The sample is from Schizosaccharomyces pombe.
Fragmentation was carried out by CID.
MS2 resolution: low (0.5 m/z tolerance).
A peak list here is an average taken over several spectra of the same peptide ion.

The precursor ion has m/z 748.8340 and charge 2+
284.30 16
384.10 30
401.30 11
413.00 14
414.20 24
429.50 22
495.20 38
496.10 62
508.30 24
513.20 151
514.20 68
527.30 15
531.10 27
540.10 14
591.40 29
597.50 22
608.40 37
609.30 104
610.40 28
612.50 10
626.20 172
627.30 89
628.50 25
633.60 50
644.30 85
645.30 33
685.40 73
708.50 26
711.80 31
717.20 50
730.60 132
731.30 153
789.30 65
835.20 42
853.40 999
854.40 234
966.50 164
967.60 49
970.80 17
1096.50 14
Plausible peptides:
1) ETNGEIPM(ox)TDVM(ox)K (0.90)
Calculated mass: 1495.6534 Da
Cleavages seen: 4 of 12
Source protein: DNA-directed RNA polymerase II subunit rpb4 (rpb4, O74825)
Species: Schizosaccharomyces pombe
Annotation: 508.30: y4, 609.30: y5, 853.40: y7, 966.50: y8, 531.10: b5, 644.30: b6, 591.40: y5-H2O, 384.10: b4-H2O, 513.20: b5-H2O, 626.20: b6-H2O, 610.40: y5 isotope, 645.30: b6 isotope, 854.40: y7 isotope, 967.60: y8 isotope